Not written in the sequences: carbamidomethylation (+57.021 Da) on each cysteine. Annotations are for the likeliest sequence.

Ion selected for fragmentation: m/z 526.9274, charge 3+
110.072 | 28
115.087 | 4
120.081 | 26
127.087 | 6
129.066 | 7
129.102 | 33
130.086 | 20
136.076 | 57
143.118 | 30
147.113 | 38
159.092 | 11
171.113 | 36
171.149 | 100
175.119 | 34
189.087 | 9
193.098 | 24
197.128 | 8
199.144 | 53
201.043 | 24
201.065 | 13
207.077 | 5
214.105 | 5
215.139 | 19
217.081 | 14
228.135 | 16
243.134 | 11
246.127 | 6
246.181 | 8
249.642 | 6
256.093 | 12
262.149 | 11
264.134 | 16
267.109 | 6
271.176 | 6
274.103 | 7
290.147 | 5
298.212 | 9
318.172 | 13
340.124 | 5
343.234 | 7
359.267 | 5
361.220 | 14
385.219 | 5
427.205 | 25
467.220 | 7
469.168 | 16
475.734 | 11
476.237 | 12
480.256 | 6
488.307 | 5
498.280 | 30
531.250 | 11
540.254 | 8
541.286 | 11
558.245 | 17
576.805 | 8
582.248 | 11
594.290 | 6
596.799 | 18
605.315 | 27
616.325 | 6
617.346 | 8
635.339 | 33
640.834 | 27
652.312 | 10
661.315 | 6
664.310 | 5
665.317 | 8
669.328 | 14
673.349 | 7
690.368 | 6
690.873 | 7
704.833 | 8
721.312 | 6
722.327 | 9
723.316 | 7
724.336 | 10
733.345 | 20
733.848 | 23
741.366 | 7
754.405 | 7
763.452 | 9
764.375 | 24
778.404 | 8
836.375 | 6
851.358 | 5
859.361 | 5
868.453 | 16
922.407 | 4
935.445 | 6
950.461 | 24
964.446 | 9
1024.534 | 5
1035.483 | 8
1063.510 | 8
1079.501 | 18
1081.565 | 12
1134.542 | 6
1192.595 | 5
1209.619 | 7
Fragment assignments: 171.113 b2; 175.119 y1; 635.339 y5; 143.118 a2; 498.280 y4; 110.072 imm(H); 764.375 y6; 950.461 y7; 733.848 y12²⁺ 13C; 733.345 y12²⁺; 1079.501 y8; 596.799 y9²⁺; 361.220 y3; 318.172 y5²⁺; 256.093 int. GSE-H2O; 476.237 y7²⁺ 13C; 531.250 y8-H2O²⁺; 262.149 y2; 475.734 y7²⁺; 159.092 imm(W); 724.336 y12-H2O²⁺; 652.312 y10-H2O²⁺; 704.833 y11²⁺; 540.254 y8²⁺; 274.103 int. GSE; 467.220 y7-NH3²⁺; 661.315 y10²⁺; 249.642 y4²⁺; 1192.595 y9
Interpretation: LGSELEWEHHVSR (0.99)
Mods: none
Theoretical neutral mass: 1577.7587 Da
Intensity explained: 34%
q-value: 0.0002
Precursor neutral mass: 1577.760 Da
Another precursor seems to contribute: VVVAGAGGVNHEELVK (3+, m/z 526.63): 147.113 y1; 199.144 b2; 246.181 y2; 298.212 b3; 359.267 y3; 488.307 y4; 754.405 y6; 868.453 y7; 1081.565 y10; 1209.619 y12

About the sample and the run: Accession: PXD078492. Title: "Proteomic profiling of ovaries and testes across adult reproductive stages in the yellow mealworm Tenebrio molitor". Taxonomy: Tenebrio molitor. The sample: material: ovary; time: 1 days post-eclosion. The proteins underwent trypsin digestion. Tandem mass spectra were obtained on Q Exactive HF by means of HCD fragmentation.